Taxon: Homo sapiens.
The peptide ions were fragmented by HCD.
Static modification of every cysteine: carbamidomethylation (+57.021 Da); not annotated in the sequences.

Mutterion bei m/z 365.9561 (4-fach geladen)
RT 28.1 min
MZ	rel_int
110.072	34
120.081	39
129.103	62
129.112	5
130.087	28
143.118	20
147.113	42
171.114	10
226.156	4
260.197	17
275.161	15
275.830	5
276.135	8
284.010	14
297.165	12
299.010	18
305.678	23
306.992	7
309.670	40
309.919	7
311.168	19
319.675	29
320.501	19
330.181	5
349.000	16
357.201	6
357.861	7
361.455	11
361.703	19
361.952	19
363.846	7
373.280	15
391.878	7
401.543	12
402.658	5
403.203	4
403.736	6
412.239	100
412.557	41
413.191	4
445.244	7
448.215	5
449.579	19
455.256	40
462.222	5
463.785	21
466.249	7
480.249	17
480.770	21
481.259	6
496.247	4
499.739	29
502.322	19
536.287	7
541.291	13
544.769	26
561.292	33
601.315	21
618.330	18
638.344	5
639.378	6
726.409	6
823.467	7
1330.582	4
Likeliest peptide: PKFQHPSHELLK [99%]
Elemental formula: C68H105N19O17
Mass error: +1.2 ppm
Explained intensity: 68%
Residues the ladder does not order: F3-Q4
Peak annotations: 147.113 (y1) | 260.197 (y2) | 373.280 (y3) | 502.322 (y4) | 639.378 (y5) | 726.409 (y6) | 823.467 (y7) | 412.239 (y7++) | 275.161 (y7+++) | 480.770 (y8++) | 618.330 (y10++) | 412.557 (y10+++) | 309.670 (y10++++) | 455.256 (y11+++) | 226.156 (b2) | 638.344 (b5) | 319.675 (b5++) | 480.249 (b8++) | 320.501 (b8+++) | 544.769 (b9++) | 601.315 (b10++) | 129.103 (y1-H2O) | 130.087 (y1-NH3) | 536.287 (y9-NH3++) | 403.203 (b7-NH3++) | 361.455 (precursor-H2O++++) | 361.703 (precursor-NH3++++) | 276.135 (FQ internal) | 541.291 (KFQH internal) | 110.072 (imm(H)) | 120.081 (imm(F)) | 309.919 (y10++++ iso1) | 361.952 (precursor-NH3++++ iso1)